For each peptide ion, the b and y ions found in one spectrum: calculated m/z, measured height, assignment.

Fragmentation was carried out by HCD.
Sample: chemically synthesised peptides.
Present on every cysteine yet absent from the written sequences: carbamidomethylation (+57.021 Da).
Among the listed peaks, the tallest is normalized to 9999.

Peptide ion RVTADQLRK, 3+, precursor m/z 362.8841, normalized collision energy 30
147.113  800 y1
208.653  400 y3²⁺
256.177  4699 b2
272.682  1200 y4²⁺
303.214  2500 y2
330.195  800 y5²⁺
357.224  9999 b3
365.714  200 y6²⁺
416.298  5800 y3
428.262  7597 b4
470.770  1000 b8²⁺
543.289  9198 b5
659.383  2500 y5
671.347  800 b6
730.421  700 y6
831.468  300 y7

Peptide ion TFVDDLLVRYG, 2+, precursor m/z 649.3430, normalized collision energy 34
239.103  500 y2
249.123  9999 b2
348.192  500 b3
395.204  3100 y3
463.219  300 b4
494.272  2900 y4
578.246  300 b5
607.356  3401 y5
691.330  100 b6
720.440  3999 y6
835.467  3701 y7
950.494  7201 y8
1049.563  7797 y9
1059.583  200 b9
1196.631  300 y10

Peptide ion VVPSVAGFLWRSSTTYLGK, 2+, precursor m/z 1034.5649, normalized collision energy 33
147.113  400 y1
199.144  500 b2
204.134  1700 y2
317.218  1100 y3
383.229  200 b4
480.282  600 y4
581.329  300 y5
682.377  200 y6
758.401  200 y13²⁺
769.409  200 y7
793.920  300 y14²⁺
843.454  300 y15²⁺
856.441  200 y8
886.970  200 y16²⁺
935.497  9999 y17²⁺
985.031  300 y18²⁺
1012.542  400 y9
1198.621  500 y10
1311.706  400 y11
1458.774  200 y12
1515.795  600 y13
1586.833  500 y14
1588.848  100 b15
1869.986  200 y17

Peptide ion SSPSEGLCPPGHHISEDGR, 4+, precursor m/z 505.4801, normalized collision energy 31
175.071  1000 b2
175.119  300 y1
232.140  2199 y2
338.667  200 y6²⁺
347.167  300 y3
368.844  100 y10³⁺
401.195  1300 y11³⁺
407.196  400 y7²⁺
454.539  200 y12³⁺
475.726  700 y8²⁺
476.210  500 y4
504.236  300 y9²⁺
515.237  100 b15³⁺
545.220  200 b6
552.763  3999 y10²⁺
563.242  1400 y5
601.289  9999 y11²⁺
615.616  800 y17³⁺
658.304  200 b7
672.294  200 b13²⁺
676.326  800 y6
681.304  1100 y12²⁺
737.846  100 y13²⁺
766.357  800 y14²⁺
813.385  1000 y7
830.878  300 y15²⁺
874.394  700 y16²⁺
950.444  200 y8
1007.465  200 y9
1104.518  300 y10
1201.571  300 y11

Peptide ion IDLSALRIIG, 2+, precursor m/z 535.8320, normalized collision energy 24
189.123  2700 y2
229.118  9301 b2
302.207  500 y3
342.202  3401 b3
385.232  3300 b7²⁺
421.777  3300 y8²⁺
429.234  1300 b4
441.774  5297 b8²⁺
458.309  2300 y4
479.290  100 y9²⁺
498.316  3000 b9²⁺
500.271  1200 b5
571.393  4499 y5
613.356  400 b6
642.430  5400 y6
729.462  9999 y7
769.457  1899 b7
842.546  7299 y8
882.541  6498 b8
957.573  3601 y9

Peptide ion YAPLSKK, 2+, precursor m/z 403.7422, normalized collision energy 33
147.113  1267 y1
235.108  2394 b2
275.208  1409 y2
286.692  6762 y5²⁺
322.211  141 y6²⁺
362.240  4506 y3
475.324  3098 y4
572.377  9999 y5
643.414  1691 y6

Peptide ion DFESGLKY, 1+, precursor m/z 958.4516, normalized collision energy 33
263.103  4099 b2
310.176  9999 y2
392.145  4399 b3
423.260  1400 y3
479.177  700 b4
480.282  1899 y4
536.199  5097 b5
567.314  3798 y5
649.283  1800 b6
696.356  700 y6
777.378  600 b7
843.425  1700 y7